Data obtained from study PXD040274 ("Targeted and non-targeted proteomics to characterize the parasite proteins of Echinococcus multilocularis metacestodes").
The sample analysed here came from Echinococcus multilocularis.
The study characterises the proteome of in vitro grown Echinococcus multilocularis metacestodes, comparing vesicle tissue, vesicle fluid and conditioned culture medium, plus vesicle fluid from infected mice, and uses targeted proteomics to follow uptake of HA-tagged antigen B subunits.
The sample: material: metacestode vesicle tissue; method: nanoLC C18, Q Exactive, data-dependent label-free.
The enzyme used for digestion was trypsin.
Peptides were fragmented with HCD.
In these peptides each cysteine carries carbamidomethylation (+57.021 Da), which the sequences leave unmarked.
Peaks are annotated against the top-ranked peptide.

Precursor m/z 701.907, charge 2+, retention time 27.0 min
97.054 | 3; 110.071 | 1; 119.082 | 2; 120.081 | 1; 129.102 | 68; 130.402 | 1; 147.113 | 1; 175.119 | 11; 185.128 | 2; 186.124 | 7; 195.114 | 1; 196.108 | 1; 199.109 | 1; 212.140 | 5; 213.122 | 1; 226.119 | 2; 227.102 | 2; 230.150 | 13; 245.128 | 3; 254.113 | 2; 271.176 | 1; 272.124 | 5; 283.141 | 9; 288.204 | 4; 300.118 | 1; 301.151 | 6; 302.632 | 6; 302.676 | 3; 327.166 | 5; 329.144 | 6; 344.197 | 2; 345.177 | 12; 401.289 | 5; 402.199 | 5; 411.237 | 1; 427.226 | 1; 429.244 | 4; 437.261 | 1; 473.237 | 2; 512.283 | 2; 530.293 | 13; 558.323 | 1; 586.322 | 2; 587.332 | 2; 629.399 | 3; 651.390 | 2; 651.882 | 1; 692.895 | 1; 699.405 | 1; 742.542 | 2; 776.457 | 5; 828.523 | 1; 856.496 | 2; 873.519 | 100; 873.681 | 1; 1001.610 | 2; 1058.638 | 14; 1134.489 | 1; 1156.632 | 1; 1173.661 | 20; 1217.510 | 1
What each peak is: y1 +R = 175.119; y2 +L = 288.204; y3 +L = 401.289; y5 +VE = 629.399; y6 +F = 776.457; y7 +P = 873.519; y7 2+ = 437.261; y8 +K = 1001.610; y9 +G = 1058.638; y10 +D = 1173.661; y10 2+ = 587.332; y11 2+ +K = 651.390; b2 +TK = 230.150; b3 +D = 345.177; b4 +G = 402.199; b5 +K = 530.293; y2-NH3 = 271.176; y7-NH3 = 856.496; y10-NH3 = 1156.632; b2-H2O = 212.140; b2-NH3 = 213.122; b3-H2O = 327.166; b5-H2O = 512.283; p-H2O 2+ = 692.895; internal-GK = 186.124; internal-PF = 245.128; internal-KDG = 301.151; internal-PFV = 344.197; internal-KDGK = 429.244; internal-PFVE = 473.237; internal-PFVEL = 586.322; internal-PFVELL = 699.405; imm(F) = 120.081
Sequence: TKDGKPFVELLR 99%
Modified residues: none
Molecular formula: C64H107N17O18
Monoisotopic mass: 1401.7980 Da
Explained intensity: 67%
Stretches of unproven order: V8-E9